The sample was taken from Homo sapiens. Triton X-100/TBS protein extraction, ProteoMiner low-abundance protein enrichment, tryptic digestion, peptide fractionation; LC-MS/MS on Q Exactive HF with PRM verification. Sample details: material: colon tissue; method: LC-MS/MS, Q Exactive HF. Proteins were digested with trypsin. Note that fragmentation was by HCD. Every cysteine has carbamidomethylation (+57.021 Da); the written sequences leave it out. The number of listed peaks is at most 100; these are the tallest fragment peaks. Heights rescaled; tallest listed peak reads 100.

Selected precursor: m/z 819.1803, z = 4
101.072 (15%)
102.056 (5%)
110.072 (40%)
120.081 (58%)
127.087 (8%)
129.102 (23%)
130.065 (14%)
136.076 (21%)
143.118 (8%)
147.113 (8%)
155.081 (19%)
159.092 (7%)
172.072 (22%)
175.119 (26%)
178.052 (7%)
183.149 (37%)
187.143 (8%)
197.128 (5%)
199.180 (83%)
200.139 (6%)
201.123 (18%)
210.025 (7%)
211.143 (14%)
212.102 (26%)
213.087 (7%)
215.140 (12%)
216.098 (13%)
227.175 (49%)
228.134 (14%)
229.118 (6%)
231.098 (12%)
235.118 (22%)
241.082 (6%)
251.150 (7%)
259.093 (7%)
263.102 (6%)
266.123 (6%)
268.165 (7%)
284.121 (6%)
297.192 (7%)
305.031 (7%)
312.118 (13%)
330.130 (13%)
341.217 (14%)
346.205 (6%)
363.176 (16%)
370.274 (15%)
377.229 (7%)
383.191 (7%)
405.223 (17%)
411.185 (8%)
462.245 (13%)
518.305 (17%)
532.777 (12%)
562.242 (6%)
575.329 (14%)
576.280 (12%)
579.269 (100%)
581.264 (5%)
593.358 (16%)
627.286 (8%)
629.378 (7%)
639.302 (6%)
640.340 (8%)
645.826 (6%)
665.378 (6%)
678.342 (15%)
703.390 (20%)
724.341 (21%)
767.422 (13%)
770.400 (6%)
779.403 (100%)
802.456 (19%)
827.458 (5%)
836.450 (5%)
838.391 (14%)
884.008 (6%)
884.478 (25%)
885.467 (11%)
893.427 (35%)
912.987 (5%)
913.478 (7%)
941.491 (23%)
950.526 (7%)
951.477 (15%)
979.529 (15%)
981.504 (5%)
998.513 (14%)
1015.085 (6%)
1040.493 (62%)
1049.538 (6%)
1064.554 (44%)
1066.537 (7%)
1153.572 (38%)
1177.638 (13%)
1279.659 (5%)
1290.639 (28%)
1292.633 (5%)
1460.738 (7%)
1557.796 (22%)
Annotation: imm Q 101.072 | imm H 110.072 | imm F 120.081 | int(GP-CO) 127.087 | int(GP) 155.081 | int(NG) 172.072 | y1 175.119 | int(PL-CO) 183.149 | int(LT-CO) 187.143 | int(VP) 197.128 | a2 199.180 | int(LN-CO) 200.139 | int(DL-CO) 201.123 | int(PL) 211.143 | int(NP) 212.102 | int(LT) 215.140 | int(TN) 216.098 | b2 227.175 | int(LN) 228.134 | int(DL) 229.118 | int(PH) 235.118 | int(LH) 251.150 | int(FD) 263.102 | int(HQ) 266.123 | int(GPL) 268.165 | b3 341.217 | int(PHQ) 363.176 | int(PGLH) 405.223 | int(LNPH) 462.245 | int(PGLHL) 518.305 | b9++ 532.777 | y4-NH3 562.242 | b5 575.329 | y4 579.269 | y10++ 645.826 | int(PGLHLF) 665.378 | y5 678.342 | b6 703.390 | int(PHQVFD) 724.341 | y13-H2O++ 770.400 | y13++ 779.403 | b7 802.456 | y15++ 884.478 | y7 893.427 | y16++ 912.987 | y17++ 941.491 | y18++ 998.513 | y8 1040.493 | b9 1064.554 | y9 1153.572 | b10 1177.638 | y10 1290.639 | y12 1460.738 | y13 1557.796
ID: LLNPHQVFDLTNGGPLPGLHLFSQVPCFR (0.99)
Modifications: only the fixed ones
Chemical formula: C151H229N41O39S
Calculated monoisotopic mass: 3272.6917 Da
Precursor error: +0.1 ppm
Bonds covered: 20 of 28
From protein: Diacylglycerol kinase theta (DGKQ, P52824)
Taxon: Homo sapiens
Measured neutral mass: 3272.692 Da
Order not shown by the fragments: P4-H5, F8-D9, P15-L16, G18-L19, S23-Q24, P26-F28